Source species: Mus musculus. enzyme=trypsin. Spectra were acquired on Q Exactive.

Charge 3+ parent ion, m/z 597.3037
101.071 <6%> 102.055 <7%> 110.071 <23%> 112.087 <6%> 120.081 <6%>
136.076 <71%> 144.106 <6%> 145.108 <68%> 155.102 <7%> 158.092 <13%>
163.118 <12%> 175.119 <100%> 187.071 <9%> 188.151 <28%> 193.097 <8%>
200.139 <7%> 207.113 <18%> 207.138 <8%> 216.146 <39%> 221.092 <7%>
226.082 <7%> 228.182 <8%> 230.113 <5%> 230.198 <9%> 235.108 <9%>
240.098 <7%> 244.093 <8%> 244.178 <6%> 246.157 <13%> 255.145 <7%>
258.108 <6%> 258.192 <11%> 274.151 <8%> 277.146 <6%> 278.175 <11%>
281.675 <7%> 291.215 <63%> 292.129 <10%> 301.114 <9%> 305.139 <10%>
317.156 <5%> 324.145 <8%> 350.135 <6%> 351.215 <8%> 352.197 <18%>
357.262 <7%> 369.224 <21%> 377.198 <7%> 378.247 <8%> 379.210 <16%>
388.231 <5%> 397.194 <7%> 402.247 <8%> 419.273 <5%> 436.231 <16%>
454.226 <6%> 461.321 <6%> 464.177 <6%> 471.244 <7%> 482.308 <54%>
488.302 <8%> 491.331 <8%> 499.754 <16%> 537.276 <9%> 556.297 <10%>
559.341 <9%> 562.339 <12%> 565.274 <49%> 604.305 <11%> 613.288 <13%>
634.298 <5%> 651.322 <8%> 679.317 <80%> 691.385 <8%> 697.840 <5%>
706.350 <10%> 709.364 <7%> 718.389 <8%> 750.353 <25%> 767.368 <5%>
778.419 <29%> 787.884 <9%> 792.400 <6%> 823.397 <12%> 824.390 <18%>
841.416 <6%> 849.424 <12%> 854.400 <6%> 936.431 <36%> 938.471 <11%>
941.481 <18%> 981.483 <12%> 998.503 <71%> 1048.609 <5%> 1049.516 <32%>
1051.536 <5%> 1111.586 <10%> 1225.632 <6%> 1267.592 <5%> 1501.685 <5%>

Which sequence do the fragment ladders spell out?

The neutral mass calculated from the precursor m/z 597.3037 and charge 3+ is 1788.889 Da.

y series from the C-terminal end, starting value H2O + H+ (19.018):
y1 175.119: +156.101 = R
y3 562.339: +387.220 = a gap that fits D + K(+144.10) (order open)
y4 691.385: +129.046 = E
y5 778.419: +87.034 = S
y6 941.481: +163.062 = Y
y7 998.503: +57.022 = G
y8 1111.586: +113.083 = L/I
y9 1225.632: +114.046 = N
Step from the final y ion to the whole peptide (MH+): 564.26 = residues not identified by this step

b series, reading in from the N-terminus, initial value a proton (1.007):
b1 216.146: +215.139 = A with the terminal +144.10
b2 379.210: +163.064 = Y
b3 436.231: +57.021 = G
b4 565.274: +129.043 = E
b5 679.317: +114.043 = N
b6 792.400: +113.083 = L/I
b7 849.424: +57.024 = G

Partial sequence: [iTRAQ4plex]-AYGENLGYSE<387.220>R. Mass does not tell L from I, so L stands for either.

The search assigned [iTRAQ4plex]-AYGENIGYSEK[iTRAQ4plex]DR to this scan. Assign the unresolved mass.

K[iTRAQ4plex]D weighs 387.224, for the gap of 387.220.
Calculated mass 1788.889 Da; observed 1788.889 Da.

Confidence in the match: firm
Fragment annotation: 175.119 y1, 679.317 b5, 136.076 immonium Y, 998.503 y7, 145.108 whole tag, 565.274 b4, 216.146 b1, 778.419 y5, 188.151 a1, 941.481 y6, 436.231 b3, 379.210 b2, 499.754 y7++, 158.092 y1-NH3, 981.483 y7-NH3, 849.424 b7, 562.339 y3, 604.305 SEK[iTRAQ4plex]D internal, 706.350 y11++, 1111.586 y8, 556.297 y8++, 537.276 a4, 187.071 GE internal, 301.114 GEN internal, 787.884 y12++, 351.215 a2, 402.247 EK[iTRAQ4plex] internal, 193.097 YG-CO internal, 691.385 y4, 651.322 a5, 244.093 EN internal, 102.055 immonium E, 226.082 EN-H2O internal, 221.092 YG internal, 281.675 y3++, 471.244 y6++, 1225.632 y9, 464.177 YGEN internal, 350.135 YGE internal, 112.087 immonium R-NH3, 792.400 b6, 388.231 K[iTRAQ4plex]D internal, 697.840 y11-NH3++